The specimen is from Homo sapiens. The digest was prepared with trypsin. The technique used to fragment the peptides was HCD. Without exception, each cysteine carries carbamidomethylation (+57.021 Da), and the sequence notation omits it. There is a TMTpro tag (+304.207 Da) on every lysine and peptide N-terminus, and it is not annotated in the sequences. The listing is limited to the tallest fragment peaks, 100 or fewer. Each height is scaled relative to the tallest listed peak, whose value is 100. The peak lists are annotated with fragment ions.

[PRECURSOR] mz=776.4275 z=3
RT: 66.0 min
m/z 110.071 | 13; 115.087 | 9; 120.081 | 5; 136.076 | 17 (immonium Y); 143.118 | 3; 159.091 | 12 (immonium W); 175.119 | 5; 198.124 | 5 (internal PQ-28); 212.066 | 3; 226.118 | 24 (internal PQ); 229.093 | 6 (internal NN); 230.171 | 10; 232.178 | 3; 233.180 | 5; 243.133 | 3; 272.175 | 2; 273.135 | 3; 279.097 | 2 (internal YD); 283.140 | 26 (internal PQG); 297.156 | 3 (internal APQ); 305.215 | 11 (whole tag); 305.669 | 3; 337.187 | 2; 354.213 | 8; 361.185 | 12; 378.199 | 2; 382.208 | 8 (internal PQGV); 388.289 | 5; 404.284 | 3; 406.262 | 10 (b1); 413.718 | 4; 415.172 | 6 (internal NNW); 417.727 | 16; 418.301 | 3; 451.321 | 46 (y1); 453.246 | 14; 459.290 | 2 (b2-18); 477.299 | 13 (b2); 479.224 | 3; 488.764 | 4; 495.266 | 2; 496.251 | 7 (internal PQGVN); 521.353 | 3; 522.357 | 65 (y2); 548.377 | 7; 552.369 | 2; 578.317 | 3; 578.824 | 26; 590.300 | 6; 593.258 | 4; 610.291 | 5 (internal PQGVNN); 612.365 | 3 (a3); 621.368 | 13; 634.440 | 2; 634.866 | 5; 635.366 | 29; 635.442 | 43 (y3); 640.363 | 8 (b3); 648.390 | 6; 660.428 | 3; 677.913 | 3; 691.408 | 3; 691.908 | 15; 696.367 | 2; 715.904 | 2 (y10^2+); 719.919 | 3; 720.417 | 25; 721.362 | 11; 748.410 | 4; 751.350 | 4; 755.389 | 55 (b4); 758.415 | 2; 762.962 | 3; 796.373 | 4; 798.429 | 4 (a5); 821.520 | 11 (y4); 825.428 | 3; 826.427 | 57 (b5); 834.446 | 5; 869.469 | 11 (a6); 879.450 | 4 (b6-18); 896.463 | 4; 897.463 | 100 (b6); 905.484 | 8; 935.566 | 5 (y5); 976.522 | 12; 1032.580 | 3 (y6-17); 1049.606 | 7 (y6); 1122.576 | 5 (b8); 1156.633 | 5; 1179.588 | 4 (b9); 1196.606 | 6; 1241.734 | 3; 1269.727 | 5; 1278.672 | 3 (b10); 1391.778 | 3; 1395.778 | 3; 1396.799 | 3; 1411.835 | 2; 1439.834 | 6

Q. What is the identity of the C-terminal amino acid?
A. Lysine (K)

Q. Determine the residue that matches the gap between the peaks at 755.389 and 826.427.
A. Delta = 71.038; match: alanine (A) (residue mass 71.037).

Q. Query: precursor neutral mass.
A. It is 2326.261 Da, since (m/z − 1.00728) × 3 gives that value.

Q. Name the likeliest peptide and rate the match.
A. TAYDAAPQGVNNWLAK
Certainty: 99%

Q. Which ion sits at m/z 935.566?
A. You are looking at y5 at m/z 935.566, which corresponds to the last 5 residues (NWLAK), charge 1+.

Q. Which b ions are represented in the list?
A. b1, b2, b3, b4, b5, b6, b8, b9 and b10.